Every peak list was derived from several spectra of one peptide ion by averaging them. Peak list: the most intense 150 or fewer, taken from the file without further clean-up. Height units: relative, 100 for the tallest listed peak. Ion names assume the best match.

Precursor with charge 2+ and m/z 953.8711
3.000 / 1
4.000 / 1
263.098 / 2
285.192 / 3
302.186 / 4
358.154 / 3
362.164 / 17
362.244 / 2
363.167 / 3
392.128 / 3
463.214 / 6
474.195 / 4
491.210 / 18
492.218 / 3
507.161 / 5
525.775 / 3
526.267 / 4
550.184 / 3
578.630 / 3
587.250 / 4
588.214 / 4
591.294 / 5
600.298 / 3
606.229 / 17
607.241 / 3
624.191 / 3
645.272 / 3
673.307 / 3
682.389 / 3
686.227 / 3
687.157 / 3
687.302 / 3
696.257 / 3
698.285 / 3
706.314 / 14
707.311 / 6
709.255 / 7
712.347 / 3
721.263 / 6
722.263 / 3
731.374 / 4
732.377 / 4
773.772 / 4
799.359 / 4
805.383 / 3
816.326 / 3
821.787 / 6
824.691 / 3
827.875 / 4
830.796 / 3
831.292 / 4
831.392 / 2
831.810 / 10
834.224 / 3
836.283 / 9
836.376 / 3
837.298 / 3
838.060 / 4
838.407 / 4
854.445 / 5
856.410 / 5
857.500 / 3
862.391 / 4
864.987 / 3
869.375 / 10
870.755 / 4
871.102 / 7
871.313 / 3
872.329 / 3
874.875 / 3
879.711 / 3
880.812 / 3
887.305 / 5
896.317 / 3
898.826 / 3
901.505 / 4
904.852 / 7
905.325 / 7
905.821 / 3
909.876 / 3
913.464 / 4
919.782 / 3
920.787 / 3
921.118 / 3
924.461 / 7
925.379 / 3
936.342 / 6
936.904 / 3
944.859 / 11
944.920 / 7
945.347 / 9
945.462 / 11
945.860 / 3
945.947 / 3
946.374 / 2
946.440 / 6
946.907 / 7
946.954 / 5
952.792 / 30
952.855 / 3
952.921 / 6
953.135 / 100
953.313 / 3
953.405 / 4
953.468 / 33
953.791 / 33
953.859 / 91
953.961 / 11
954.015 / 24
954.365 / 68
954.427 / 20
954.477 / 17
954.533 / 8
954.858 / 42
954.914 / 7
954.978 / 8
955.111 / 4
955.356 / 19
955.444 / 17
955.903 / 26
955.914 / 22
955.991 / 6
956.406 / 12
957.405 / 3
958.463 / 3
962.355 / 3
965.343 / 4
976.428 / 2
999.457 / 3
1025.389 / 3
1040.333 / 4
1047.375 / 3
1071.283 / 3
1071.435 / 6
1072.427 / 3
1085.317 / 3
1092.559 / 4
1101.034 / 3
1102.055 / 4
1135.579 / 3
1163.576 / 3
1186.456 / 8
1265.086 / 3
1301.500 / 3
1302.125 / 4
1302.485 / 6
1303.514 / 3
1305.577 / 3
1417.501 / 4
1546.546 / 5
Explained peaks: y5 at 591.294, y6 +D at 706.314, y7 +Y at 869.375, y9 +DS at 1071.435, y10 +D at 1186.456, y11 +D at 1301.500, y14++ +DED at 830.796, b3 +VFD at 362.164, b4 +E at 491.210, b5 +D at 606.229, b6 +D at 721.263, b7 +D at 836.283, y14-H2O++ at 821.787, b5-H2O at 588.214, a4 at 463.214, prec-H2O++ at 944.859, prec-NH3++ at 945.347, prec++ at 953.859, int(FDED) at 507.161, b3 isotope at 363.167, b4 isotope at 492.218, b5 isotope at 607.241, y6 isotope at 707.311, b6 isotope at 722.263, y14++ isotope at 831.292, b7 isotope at 837.298, prec-NH3++ isotope at 945.860, prec-NH3++ 2nd isotope at 946.374, prec++ isotope at 954.365, y9 isotope at 1072.427
Leading candidate: VFDEDDDDSYDDDLTK - 0.99
Elemental formula: C79H111N17O38; Backbone bonds with an ion: 9 of 15; Order not fixed by the main ion series: V1-F2, D8-S9, D12-K16

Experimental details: The sample was obtained from Zea mays. Ions fragmented via CID.